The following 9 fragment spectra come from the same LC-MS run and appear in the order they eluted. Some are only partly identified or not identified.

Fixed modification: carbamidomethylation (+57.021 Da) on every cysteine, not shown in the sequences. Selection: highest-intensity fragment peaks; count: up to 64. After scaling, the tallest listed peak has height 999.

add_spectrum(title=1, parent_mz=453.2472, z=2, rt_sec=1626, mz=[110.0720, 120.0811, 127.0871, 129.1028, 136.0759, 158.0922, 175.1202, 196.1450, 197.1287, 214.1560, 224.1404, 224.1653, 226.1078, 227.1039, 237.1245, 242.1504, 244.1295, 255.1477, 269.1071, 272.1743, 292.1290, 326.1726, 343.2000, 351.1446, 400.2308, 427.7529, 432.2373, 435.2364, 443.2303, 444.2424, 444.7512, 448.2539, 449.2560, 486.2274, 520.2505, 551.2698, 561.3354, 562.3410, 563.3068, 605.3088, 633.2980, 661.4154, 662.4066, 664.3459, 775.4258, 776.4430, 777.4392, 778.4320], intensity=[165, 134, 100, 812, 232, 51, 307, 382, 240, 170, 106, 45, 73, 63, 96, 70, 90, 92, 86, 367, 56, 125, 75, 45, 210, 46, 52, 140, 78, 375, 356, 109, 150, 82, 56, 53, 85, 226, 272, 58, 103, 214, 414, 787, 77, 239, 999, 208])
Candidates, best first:
  QLTYQPR (90%)
Chemical formula: C40H64N12O12
Cleavages seen: 6 of 6
From protein: Cytochrome c1, heme protein, mitochondrial (CYC1, A0ABM5GD50)
Position in protein: 304-310
Species: Pogona vitticeps
Measured neutral mass: 904.480 Da
Assignments:
ion	m/z
y6	777.44
y5	664.35
parent-H2O^2	444.24
y2	272.17
y1	175.12
y4	563.31
imm Y	136.08
y3	400.23
a2	214.16
b3-NH3	326.17
b2-H2O	224.14
y2-NH3	255.15
b3	343.20
b2	242.15
internal-YQ	292.13
y1-NH3	158.09

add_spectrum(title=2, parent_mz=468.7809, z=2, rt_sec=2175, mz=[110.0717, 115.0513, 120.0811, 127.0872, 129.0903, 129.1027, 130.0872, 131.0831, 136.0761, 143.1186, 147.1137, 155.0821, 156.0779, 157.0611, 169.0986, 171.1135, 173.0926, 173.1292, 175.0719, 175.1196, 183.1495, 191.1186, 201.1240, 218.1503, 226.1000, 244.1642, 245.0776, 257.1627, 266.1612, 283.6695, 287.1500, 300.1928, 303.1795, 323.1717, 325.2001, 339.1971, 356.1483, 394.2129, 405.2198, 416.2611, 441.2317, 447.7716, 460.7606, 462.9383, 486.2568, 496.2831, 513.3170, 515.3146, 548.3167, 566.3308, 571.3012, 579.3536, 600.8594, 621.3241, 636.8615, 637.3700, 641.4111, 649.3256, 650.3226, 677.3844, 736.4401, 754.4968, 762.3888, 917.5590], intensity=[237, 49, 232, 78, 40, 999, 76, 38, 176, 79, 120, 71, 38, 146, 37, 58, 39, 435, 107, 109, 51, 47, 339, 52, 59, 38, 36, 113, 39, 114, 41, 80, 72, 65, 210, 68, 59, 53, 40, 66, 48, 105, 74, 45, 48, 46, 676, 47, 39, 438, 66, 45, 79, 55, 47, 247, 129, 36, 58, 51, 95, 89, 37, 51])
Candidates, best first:
  SLVAPPGAPK (75%)
Measured neutral mass: 935.547 Da
Assignments:
ion	m/z
y1-H2O	129.10
y6	566.33
a2	173.13
b2	201.12
y7	637.37
y1	147.11
y6^2	283.67
y8	736.44
b3	300.19
y1-NH3	130.09
internal-APPG	323.17
y2	244.16

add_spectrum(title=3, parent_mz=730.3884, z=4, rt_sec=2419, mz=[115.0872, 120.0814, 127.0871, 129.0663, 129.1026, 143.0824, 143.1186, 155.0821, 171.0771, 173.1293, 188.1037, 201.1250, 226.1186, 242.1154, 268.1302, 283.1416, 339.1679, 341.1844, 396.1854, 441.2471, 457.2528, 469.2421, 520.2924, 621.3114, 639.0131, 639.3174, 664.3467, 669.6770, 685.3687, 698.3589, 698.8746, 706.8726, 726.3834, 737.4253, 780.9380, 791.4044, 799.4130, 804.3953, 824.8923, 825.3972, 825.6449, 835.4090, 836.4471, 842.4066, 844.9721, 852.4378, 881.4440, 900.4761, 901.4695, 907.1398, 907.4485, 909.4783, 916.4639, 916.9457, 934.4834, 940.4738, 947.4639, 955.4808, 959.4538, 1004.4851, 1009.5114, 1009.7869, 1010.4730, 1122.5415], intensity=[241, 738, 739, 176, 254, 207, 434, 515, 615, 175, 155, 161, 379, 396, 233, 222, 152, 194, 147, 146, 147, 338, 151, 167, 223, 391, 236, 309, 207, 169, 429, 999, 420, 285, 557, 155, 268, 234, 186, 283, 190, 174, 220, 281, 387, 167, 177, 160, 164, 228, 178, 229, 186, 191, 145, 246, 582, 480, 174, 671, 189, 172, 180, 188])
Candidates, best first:
  VTYRPASGDGPEQSSTVGGRQTSLVLQK (90%)
Chemical formula: C123H204N38O44
Cleavages seen: 10 of 27
From protein: Collagen alpha-1(XII) chain isoform X1 (COL12A1, A0ABM5GDJ7)
Position in protein: 1789-1816
Species: Pogona vitticeps
Measured neutral mass: 2917.524 Da
Assignments:
ion	m/z
b10	1004.49
b9	947.46
y15^2	780.94
y16^2	844.97
y14^2	737.43
y1-H2O	129.10
y27^3	940.47
y17^2	909.48
y18^3	639.01
y16-NH3^2	836.45
a2	173.13
y25^3	852.44
b2	201.13
y17-H2O^2	900.48
b4	520.29

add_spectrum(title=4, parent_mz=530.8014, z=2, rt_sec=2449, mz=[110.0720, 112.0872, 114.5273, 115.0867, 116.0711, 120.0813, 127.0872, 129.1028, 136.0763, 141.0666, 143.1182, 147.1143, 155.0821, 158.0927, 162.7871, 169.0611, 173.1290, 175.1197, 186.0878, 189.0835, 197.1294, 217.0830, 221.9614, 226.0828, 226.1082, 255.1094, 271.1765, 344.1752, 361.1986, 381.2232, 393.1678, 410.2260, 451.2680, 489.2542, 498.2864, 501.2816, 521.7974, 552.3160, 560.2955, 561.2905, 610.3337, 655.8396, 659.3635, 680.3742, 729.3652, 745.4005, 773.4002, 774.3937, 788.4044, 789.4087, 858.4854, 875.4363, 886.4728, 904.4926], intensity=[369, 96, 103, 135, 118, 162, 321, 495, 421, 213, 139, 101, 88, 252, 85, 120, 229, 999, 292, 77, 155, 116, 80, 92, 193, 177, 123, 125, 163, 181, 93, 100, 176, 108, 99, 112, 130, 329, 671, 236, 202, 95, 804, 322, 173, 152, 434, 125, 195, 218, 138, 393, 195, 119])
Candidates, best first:
  (pyro)-QLRQTYIR (75%)
Measured neutral mass: 1059.588 Da
Assignments:
ion	m/z
y1	175.12
b6	773.40
imm Y	136.08
y4	552.32
y5	680.37
y1-NH3	158.09
b5	610.33
b7	886.47
b3	381.22
y3	451.27
a2	197.13
a6	745.40
a7	858.49
parent-H2O^2	521.80
y2-NH3	271.18
y6-NH3^2	410.23
imm R-NH3	112.09

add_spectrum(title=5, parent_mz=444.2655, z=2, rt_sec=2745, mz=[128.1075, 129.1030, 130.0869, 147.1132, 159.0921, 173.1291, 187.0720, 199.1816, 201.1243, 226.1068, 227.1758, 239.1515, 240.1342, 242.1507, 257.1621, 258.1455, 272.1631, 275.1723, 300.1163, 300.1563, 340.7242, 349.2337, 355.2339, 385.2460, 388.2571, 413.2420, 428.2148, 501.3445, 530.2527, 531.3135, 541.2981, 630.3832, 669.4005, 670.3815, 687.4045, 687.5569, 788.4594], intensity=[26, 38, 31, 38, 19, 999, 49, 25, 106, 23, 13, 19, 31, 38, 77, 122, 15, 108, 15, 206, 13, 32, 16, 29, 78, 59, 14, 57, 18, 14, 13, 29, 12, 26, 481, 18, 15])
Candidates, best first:
  SLGELIQK (95%)
Chemical formula: C39H70N10O13
Cleavages seen: 6 of 7
From protein: Triosephosphate isomerase (TPI1, A0A6J0UKQ9)
Position in protein: 20-27
Species: Pogona vitticeps
Measured neutral mass: 886.516 Da
Assignments:
ion	m/z
a2	173.13
y6	687.40
internal-LGE	300.16
b3	258.15
y2	275.17
b2	201.12
y3	388.26
y2-H2O	257.16
internal-LGEL	413.24
y4	501.34
internal-GE	187.07
y1-H2O	129.10
y1	147.11
internal-IQ	242.15
b3-H2O	240.13
y1-NH3	130.09
y5	630.38
y6-NH3	670.38
internal-LI-CO	199.18
internal-LIQ	355.23
internal-LI	227.18
y6-H2O	669.40

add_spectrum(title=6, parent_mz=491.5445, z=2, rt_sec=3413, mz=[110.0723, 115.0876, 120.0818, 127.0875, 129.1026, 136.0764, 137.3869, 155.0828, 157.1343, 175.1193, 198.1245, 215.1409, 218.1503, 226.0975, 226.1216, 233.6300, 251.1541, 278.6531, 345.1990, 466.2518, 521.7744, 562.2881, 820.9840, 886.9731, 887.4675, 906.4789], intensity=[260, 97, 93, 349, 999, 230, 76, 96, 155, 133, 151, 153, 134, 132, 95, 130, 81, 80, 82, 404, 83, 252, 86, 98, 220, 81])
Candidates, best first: no confident match
Measured neutral mass: 981.074 Da

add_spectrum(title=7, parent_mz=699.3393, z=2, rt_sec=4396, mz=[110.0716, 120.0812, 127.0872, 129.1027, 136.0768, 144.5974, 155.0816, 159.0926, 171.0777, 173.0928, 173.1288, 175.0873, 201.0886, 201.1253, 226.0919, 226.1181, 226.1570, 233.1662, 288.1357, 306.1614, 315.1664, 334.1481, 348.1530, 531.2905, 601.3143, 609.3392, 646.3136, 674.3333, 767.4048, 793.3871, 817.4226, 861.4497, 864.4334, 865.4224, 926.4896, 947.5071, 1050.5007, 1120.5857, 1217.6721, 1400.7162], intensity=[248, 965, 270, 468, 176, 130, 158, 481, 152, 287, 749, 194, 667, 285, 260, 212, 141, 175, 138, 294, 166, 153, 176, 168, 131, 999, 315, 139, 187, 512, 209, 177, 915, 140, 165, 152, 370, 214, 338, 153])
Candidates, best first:
  AEFWAFDAQQGK (90%)
Chemical formula: C65H88N16O19
Cleavages seen: 6 of 11
From protein: Protein AMBP (LOC110087433, A0A6J0UVN9)
Position in protein: 297-308
Species: Pogona vitticeps
Measured neutral mass: 1396.664 Da
Assignments:
ion	m/z
imm F	120.08
y8	864.43
b2	201.09
y7	793.39
imm W	159.09
y1-H2O	129.10
y9	1050.50
y6	646.31
a2	173.09
b3	348.15
y5	531.29
y3-NH3	315.17

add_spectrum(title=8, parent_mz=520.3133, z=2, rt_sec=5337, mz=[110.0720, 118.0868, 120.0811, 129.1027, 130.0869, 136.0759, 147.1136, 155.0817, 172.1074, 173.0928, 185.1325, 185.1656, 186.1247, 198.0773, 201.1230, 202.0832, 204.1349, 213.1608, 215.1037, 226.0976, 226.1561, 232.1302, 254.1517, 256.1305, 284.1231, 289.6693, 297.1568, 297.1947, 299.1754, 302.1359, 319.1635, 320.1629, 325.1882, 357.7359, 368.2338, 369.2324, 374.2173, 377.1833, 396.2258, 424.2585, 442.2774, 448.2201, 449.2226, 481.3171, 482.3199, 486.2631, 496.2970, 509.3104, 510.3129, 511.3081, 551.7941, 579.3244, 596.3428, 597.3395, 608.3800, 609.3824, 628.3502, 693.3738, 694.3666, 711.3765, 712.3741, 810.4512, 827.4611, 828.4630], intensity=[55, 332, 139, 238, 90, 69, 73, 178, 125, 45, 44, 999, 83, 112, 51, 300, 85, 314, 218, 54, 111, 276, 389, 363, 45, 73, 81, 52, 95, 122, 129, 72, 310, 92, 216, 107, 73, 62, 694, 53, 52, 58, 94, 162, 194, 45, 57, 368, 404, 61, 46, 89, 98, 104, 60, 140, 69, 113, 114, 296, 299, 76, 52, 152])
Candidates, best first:
  VLPGVAALSNV (85%)
Chemical formula: C47H82N12O14
Cleavages seen: 5 of 10
From protein: Phosphoglycerate kinase (PGK1, A0A6J0SUG5)
Position in protein: 407-417
Species: Pogona vitticeps
Measured neutral mass: 1038.612 Da
Assignments:
ion	m/z
a2	185.17
internal-PGVAA	396.23
internal-PGV	254.15
internal-PGVAAL	509.31
y1	118.09
b2	213.16
internal-PGVA	325.19
y2	232.13
y2-NH3	215.10
y3	319.16
y3-NH3	302.14
internal-GVAA	299.18
parent-H2O^2	511.31
b7	608.38
y9	827.46
y5-NH3	486.26

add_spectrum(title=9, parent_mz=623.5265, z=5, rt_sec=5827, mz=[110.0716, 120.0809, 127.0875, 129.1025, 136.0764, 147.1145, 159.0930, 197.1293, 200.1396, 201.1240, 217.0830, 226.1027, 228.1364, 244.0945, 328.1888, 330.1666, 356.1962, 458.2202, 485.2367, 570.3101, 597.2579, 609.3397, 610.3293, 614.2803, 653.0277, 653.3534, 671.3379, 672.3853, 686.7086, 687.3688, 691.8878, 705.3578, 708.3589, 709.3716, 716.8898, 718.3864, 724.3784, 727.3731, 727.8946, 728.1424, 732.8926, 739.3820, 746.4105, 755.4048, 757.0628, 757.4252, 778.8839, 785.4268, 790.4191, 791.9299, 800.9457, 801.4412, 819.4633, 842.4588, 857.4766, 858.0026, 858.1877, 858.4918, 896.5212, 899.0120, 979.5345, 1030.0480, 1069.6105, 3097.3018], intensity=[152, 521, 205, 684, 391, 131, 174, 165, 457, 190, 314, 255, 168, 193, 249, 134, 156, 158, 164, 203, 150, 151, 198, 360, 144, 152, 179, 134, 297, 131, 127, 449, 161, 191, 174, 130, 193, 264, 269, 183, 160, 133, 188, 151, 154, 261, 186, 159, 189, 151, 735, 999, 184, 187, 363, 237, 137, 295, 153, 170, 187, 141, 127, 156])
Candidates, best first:
  NLQEEITDLTDQISMSGKTIHELEKLK (90%)
Chemical formula: C133H225N35O48S
Cleavages seen: 12 of 26
Measured neutral mass: 3112.596 Da
Assignments:
ion	m/z
y14^2 isotope	801.44
y14^2	800.95
y1-H2O	129.10
a2	200.14
y15^2	857.48
b5	614.28
y18^3	686.71
b6	727.37
y13^2	757.43
b2	228.14
b4	485.24
b3	356.20
y7	896.52
imm H	110.07
y14-H2O^2	791.93
b5-NH3	597.26
y17^3	653.03
internal-ITD	330.17
y1	147.11

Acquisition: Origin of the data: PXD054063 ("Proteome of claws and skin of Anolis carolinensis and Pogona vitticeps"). Species listed for the study: Anolis carolinensis and Pogona vitticeps. The study tests whether genes linked to claws (hair keratin homologs and epidermal differentiation complex genes EDYM1 and EDCCs) are expressed as proteins in lizard claws. Claws or claw-bearing toes and skin of the green anole and bearded dragon were compared by shotgun proteomics. The sample: material: back skin. Peptides were produced with trypsin as the protease. Setup: Orbitrap Exploris 480, HCD.